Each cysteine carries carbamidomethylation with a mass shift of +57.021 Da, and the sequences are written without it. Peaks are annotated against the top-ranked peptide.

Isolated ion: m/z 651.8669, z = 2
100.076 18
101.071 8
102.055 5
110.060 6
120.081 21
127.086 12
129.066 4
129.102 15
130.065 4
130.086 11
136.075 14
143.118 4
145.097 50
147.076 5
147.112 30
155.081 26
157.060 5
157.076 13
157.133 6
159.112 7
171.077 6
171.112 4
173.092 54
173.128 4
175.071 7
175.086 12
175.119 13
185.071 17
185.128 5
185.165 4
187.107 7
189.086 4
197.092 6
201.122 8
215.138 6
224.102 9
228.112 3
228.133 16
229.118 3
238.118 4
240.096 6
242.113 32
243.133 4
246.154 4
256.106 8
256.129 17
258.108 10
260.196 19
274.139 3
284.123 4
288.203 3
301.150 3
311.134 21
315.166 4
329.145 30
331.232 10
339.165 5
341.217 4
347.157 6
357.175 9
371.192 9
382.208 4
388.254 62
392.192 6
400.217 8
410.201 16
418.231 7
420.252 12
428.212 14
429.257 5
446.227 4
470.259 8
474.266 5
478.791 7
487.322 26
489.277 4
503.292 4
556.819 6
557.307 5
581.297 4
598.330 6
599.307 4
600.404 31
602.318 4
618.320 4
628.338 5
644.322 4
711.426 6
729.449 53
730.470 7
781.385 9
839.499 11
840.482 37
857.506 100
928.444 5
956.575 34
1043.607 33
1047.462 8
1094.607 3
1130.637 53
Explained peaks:
147.112 y_1
260.196 y_2
331.232 y_3
388.254 y_4
487.322 y_5
600.404 y_6
729.449 y_7
857.506 y_8
429.257 y_8(2+)
956.575 y_9
478.791 y_9(2+)
1043.607 y_10
1130.637 y_11
173.092 b_2
347.157 b_4
446.227 b_5
129.102 y_1-18
130.086 y_1-17
839.499 y_8-18
840.482 y_8-17
420.252 y_8-18(2+)
556.819 y_11-18(2+)
557.307 y_11-17(2+)
155.081 b_2-18
242.113 b_3-18
329.145 b_4-18
428.212 b_5-18
145.097 a_2
418.231 a_5
129.066 GA internal
147.076 SS-28 internal
157.060 SS-18 internal
157.133 AL-28 internal
159.112 SV-28 internal
171.077 TS-18 internal
175.071 SS internal
185.128 AL internal
187.107 SV internal
189.086 TS internal
215.138 EL-28 internal
228.133 VQ internal
240.096 QE-18 internal
243.133 EL internal
256.129 SSV-18 internal
258.108 QE internal
274.139 SSV internal
315.166 SVQ internal
339.165 VQE-18 internal
341.217 LVGA internal
357.175 VQE internal
371.192 QEL internal
470.259 VQEL internal
101.071 imm. Q
102.055 imm. E
Peptide candidates:
1. ATSSVQELVGALK (near certain)
Theoretical neutral mass: 1301.7191 Da | Error: +0.1 ppm | Intensity explained: 74% | Cleavages seen: 11 of 12 | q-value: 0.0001 | From protein: non-specific serine/threonine protein kinase (AXG93_2587s1380, A0A176WSA1) | Protein's organism: Marchantia polymorpha | Neutral mass: 1301.719 Da | Residues the ladder does not order: A1-T2

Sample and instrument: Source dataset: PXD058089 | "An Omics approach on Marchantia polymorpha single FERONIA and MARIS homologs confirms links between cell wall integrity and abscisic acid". The sample comes from Marchantia polymorpha. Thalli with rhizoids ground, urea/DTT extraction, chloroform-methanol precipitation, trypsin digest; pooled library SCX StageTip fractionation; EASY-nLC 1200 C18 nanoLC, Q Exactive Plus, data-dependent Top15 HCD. Digestion was done with trypsin. Instrument used: Q Exactive Plus. Fragmentation used: HCD.